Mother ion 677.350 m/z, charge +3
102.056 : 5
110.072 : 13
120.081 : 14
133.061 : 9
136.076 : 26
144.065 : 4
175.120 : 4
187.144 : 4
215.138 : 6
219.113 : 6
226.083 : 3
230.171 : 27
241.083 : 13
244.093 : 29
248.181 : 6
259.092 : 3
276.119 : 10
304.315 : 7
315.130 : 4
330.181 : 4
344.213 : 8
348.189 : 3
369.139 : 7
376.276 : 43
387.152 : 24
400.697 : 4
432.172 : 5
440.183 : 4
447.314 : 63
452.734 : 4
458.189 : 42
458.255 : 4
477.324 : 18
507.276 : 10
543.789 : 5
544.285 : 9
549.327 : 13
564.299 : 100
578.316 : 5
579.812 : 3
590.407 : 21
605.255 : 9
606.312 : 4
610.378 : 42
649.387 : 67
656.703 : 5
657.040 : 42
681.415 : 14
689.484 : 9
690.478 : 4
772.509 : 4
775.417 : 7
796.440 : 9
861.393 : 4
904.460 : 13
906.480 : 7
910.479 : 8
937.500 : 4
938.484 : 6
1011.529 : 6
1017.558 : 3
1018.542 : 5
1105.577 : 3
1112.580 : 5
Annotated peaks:
y1	376.276
y2	447.314
y3	610.378
y4	681.415
y5	796.440
y6	910.479
y7	1011.529
y8	1112.580
b1	144.065
b2	259.092
b3	387.152
b4	458.189
b5	605.255
b2-H2O	241.083
b3-H2O	369.139
b4-H2O	440.183
internal DQA	315.130
internal FVT-H2O	330.181
internal FVT	348.189
internal TTND	432.172
Imm-F	120.081
Imm-Y	136.076
whole tag	230.171
Best candidate: [Acetyl]-TDQAFVTLTTNDAYAK[TMT6plex]
Conf.: confident, 99%
PTMs: acetylation on the N-terminus and a TMT 6/10/11-plex tag on K16 | Formula: C87[13C]4H141N20[15N]O31 | Intensity explained: 43% | Backbone bonds with an ion: 13 of 15 | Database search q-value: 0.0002 | From protein: Glycogenin-1 (Gyg1, O08730) | Neutral mass: 2029.028 Da | Order not fixed by the main ion series: V6-L8

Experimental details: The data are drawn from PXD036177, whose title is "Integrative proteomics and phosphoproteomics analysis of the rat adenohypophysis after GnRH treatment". Species sampled: Rattus norvegicus. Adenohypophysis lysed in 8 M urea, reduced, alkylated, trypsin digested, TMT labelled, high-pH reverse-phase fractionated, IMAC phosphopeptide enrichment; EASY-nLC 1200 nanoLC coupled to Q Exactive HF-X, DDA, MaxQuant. Experimental condition: material: adenohypophysis; multiplexed conditions: negative control and GnRH (gonadorelin) treated. Cleavage enzyme: trypsin. Fragmentation used: HCD.